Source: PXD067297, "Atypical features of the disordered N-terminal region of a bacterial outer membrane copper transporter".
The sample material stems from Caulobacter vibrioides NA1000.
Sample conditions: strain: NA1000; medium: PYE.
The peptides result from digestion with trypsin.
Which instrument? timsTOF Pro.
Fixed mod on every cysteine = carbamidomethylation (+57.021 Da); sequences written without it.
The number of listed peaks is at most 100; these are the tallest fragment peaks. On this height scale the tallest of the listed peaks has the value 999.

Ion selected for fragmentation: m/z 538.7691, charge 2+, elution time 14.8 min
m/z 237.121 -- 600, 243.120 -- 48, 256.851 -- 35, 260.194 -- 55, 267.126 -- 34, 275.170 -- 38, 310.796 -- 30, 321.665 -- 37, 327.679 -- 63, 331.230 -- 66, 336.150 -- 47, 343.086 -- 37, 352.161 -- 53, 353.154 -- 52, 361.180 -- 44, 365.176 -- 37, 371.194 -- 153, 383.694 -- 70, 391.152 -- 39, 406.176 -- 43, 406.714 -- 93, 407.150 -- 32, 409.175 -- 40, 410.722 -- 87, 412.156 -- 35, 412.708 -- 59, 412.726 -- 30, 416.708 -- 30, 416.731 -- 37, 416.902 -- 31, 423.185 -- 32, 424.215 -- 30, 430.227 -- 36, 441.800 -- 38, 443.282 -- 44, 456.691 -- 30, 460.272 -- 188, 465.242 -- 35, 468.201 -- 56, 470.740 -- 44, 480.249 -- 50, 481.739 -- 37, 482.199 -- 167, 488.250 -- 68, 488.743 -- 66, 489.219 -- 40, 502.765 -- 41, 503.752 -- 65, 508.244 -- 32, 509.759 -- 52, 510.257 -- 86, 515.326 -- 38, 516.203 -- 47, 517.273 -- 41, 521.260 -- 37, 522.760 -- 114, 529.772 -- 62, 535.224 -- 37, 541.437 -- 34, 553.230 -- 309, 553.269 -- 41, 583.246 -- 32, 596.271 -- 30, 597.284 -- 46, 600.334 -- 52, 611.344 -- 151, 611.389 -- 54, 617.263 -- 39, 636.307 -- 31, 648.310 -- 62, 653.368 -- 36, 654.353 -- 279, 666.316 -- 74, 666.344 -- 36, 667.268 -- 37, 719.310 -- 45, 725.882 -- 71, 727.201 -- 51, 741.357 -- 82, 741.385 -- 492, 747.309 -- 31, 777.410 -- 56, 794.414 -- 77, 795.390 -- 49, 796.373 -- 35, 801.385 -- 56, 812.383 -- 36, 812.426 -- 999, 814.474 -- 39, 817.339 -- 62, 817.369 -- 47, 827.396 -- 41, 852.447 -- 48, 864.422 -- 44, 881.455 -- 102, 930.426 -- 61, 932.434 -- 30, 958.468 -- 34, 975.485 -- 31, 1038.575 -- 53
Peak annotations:
237.121,a2
260.194,y2
327.679,y6++
331.230,y3
336.150,b3
353.154,internal ASGH
371.194,y7++
406.714,y8++
409.175,b8++
423.185,b4
460.272,y4
488.250,y9++
529.772,precursor-H2O++
617.263,b6
654.353,y6
741.385,y7
794.414,y8-H2O
795.390,y8-NH3
812.426,y8
817.339,b8
930.426,b9
958.468,y9-NH3
975.485,y9
Suggested sequence: TYASGHQ[+0.9840]ALK
Estimated probability: 0.99
Modifications: deamidation on Q7
Elemental formula: C47H73N13O16
Theoretical neutral mass: 1075.5298 Da
Explained intensity: 47%
Bonds covered: 8 of 9
From protein: ABC transporter ATP-binding protein (CCNA_03483, A0A0H3CCD9)
Taxon: Caulobacter vibrioides
Neutral mass: 1075.524 Da